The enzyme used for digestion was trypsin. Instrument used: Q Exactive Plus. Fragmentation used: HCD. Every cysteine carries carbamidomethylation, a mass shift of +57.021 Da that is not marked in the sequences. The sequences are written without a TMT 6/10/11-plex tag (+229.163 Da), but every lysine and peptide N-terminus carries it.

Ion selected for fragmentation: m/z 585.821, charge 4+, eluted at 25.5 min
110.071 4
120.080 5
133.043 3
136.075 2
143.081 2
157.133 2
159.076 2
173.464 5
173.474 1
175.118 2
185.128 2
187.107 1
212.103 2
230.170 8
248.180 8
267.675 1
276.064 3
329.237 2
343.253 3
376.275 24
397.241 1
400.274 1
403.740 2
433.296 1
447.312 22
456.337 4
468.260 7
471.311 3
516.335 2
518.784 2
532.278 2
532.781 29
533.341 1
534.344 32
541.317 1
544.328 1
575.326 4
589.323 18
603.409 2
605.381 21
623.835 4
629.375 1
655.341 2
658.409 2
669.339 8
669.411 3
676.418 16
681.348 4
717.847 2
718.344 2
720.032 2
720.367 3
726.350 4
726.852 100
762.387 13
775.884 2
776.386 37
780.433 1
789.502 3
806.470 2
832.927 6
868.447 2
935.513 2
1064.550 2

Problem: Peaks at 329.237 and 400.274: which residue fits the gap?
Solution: The step is 71.037; alanine (A) has residue mass 71.037 and matches it.

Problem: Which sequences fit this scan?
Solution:
#1 VAAPTHEEICDVLAASAK (99%)

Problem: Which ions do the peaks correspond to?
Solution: 110.07 -> immonium H, 133.04 -> immonium C(cam), 143.08 -> internal-AA, 157.13 -> internal-LA-CO, 159.08 -> internal-AS, 185.13 -> internal-LA, 230.17 -> whole tag, 267.68 -> y3++, 276.06 -> internal-CD, 329.24 -> b1, 376.28 -> y1, 400.27 -> b2, 403.74 -> b6++, 447.31 -> y2, 468.26 -> b7++, 471.31 -> b3, 516.34 -> y3-H2O, 532.78 -> b8++, 534.34 -> y3, 589.32 -> b9++, 605.38 -> y4, 658.41 -> y5-H2O, 669.34 -> b10++, 669.41 -> b5, 676.42 -> y5, 717.85 -> b11-H2O++, 718.34 -> b11-H2O++ M+1, 726.85 -> b11++, 776.39 -> b12++, 789.50 -> y6, 806.47 -> b6, 832.93 -> b13++, 868.45 -> b14++, 935.51 -> b7, 1064.55 -> b8